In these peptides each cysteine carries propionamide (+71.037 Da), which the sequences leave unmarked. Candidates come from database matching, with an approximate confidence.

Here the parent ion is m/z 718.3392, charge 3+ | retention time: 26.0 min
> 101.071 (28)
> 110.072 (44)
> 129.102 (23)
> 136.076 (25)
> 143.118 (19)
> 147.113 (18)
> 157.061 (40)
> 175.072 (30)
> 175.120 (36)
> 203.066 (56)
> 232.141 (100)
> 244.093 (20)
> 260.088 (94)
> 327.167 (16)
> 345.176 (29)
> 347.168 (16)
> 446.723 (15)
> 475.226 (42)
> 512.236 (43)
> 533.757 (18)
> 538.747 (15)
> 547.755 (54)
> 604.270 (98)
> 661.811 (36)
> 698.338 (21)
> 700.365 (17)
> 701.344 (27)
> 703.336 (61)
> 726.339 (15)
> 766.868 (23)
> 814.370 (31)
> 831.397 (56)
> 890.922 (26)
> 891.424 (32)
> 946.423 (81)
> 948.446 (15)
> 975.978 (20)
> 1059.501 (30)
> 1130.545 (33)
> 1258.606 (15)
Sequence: SDGLTFHHQAIDQVEQDGR
Confidence in the match: 0.99
Explained intensity: 80% | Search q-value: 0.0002 | Order taken from the database: S1-D2, T5-F6
Assigned peaks:
> 101.071 (28) <immonium Q>
> 110.072 (44) <immonium H>
> 129.102 (23) <unassigned>
> 136.076 (25) <unassigned>
> 143.118 (19) <unassigned>
> 147.113 (18) <unassigned>
> 157.061 (40) <unassigned>
> 175.072 (30) <a2>
> 175.120 (36) <y1>
> 203.066 (56) <b2>
> 232.141 (100) <y2>
> 244.093 (20) <int DQ>
> 260.088 (94) <b3>
> 327.167 (16) <unassigned>
> 345.176 (29) <unassigned>
> 347.168 (16) <y3>
> 446.723 (15) <unassigned>
> 475.226 (42) <y4>
> 512.236 (43) <b9++>
> 533.757 (18) <unassigned>
> 538.747 (15) <b10-H2O++>
> 547.755 (54) <b10++>
> 604.270 (98) <y5>
> 661.811 (36) <b12++>
> 698.338 (21) <y12++>
> 700.365 (17) <unassigned>
> 701.344 (27) <unassigned>
> 703.336 (61) <y6>
> 726.339 (15) <unassigned>
> 766.868 (23) <y13++>
> 814.370 (31) <y7-NH3>
> 831.397 (56) <y7>
> 890.922 (26) <y15++>
> 891.424 (32) <y15++ iso1>
> 946.423 (81) <y8>
> 948.446 (15) <unassigned>
> 975.978 (20) <y17++>
> 1059.501 (30) <y9>
> 1130.545 (33) <y10>
> 1258.606 (15) <y11>

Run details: The peptides result from digestion with trypsin. The instrument used was Q Exactive.